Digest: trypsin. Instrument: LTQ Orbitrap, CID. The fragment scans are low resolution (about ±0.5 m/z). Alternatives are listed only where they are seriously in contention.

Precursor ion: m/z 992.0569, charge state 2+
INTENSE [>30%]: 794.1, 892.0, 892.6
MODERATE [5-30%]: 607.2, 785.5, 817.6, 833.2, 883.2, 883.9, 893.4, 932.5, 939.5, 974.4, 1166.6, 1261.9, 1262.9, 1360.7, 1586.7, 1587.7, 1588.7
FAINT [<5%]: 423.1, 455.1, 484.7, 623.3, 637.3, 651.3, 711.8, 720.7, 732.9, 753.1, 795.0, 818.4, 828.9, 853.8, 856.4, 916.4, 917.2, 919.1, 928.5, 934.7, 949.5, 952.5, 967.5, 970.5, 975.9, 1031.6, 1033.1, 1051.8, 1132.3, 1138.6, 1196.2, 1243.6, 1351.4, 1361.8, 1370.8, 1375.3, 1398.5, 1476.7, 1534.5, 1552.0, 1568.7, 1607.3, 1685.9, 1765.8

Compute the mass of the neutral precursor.
(m/z − 1.00728) × 2 = 1982.099 Da.

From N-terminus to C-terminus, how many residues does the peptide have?
Residues: 19.

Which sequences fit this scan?
SLPVPEVETVDGKTTIVAK, probability 99%

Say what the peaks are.
* 817.6 = y8
* 932.5 = y9
* 1031.6 = y10
* 1261.9 = y12
* 1360.7 = y13
* 1586.7 = y15
* 794.1 = y15(2+)
* 1685.9 = y16
* 892.0 = y17(2+)
* 623.3 = b6
* 952.5 = b9
* 1166.6 = b11
* 1243.6 = y12-H2O
* 1568.7 = y15-H2O
* 883.2 = y17-H2O(2+)
* 1138.6 = a11
* 1262.9 = y12 isotope
* 1361.8 = y13 isotope
* 1587.7 = y15 isotope

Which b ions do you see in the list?
b6, b9 and b11.

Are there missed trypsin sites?
1 (after K13).

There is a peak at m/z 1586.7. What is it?
m/z 1586.7 = y15; the last 15 residues (PEVETVDGKTTIVAK), charge 1+.